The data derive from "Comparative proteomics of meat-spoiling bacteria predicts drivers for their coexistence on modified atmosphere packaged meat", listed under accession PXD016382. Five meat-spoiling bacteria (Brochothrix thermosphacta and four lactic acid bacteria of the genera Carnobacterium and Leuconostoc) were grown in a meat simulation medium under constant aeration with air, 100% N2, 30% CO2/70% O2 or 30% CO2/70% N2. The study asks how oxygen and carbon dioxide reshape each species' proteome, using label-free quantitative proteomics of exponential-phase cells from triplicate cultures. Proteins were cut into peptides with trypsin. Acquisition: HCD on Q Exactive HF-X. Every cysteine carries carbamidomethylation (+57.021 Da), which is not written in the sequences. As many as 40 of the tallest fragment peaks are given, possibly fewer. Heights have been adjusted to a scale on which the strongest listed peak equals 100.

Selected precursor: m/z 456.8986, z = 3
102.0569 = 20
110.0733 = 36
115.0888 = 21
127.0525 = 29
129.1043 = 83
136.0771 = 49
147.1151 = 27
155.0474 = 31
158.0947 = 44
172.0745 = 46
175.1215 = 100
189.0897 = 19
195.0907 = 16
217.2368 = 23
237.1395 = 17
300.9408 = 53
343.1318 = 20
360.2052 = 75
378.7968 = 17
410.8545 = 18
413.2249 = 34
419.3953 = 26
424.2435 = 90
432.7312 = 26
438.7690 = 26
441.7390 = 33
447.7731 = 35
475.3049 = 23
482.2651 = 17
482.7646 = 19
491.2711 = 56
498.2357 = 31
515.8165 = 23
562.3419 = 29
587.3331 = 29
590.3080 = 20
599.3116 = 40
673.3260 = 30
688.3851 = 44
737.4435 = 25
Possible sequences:
1) GNSEVGHTNIGAGR - 99%
PTMs: none; Elemental formula: C54H89N21O21; Mass error: +14.4 ppm; Intensity explained: 49%; Backbone bonds with an ion: 8 of 13; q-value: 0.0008; Termini: one end was not made by the enzyme
Peak identities:
  175.1215 y1
  360.2052 y4
  587.3331 y6
  688.3851 y7
  413.2249 y8^2+
  441.7390 y9^2+
  491.2711 y10^2+
  599.3116 y12^2+
  172.0745 b2
  158.0947 y1-17
  432.7312 y9-18^2+
  482.2651 y10-18^2+
  482.7646 y10-17^2+
  590.3080 y12-18^2+
  155.0474 b2-17
  195.0907 int GH
  102.0569 imm E
  110.0733 imm H